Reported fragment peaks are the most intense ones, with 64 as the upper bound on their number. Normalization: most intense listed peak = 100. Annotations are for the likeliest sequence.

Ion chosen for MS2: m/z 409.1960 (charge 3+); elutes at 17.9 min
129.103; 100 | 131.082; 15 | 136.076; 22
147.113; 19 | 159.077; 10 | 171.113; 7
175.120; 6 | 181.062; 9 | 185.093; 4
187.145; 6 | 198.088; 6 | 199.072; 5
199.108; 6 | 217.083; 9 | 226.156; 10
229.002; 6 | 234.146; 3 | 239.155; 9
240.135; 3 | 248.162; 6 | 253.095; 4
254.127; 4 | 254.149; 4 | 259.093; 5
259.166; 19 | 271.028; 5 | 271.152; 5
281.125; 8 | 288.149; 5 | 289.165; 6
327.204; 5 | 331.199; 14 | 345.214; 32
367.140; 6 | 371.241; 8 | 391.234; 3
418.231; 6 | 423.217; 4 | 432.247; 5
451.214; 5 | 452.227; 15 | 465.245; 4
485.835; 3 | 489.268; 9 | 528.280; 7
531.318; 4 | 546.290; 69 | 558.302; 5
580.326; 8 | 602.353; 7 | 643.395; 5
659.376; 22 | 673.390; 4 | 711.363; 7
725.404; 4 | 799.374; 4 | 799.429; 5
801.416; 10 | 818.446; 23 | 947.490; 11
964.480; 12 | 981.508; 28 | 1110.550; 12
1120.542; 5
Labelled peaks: [(136.076, "immonium Y"), (217.083, "a2"), (452.227, "y3"), (580.326, "y4"), (711.363, "y5"), (964.480, "y7-NH3"), (981.508, "y7"), (1110.550, "y8")]
Peptide: DENRMKNRY (confidence 99%)
Modifications: none | Formula: C49H80N18O17S | Calculated monoisotopic mass: 1224.5670 Da | Intensity explained: 16% | Cleavages seen: 5 of 8 | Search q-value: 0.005 | Precursor neutral mass: 1224.566 Da

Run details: organism=Homo sapiens. Sample conditions: material: lung tumor tissue; clinical group: non-small cell lung carcinoma; extract: MHC class I immunoprecipitation (W6/32), eluted peptides. Digestion protocol: none (no protease). Which instrument? orbitrap.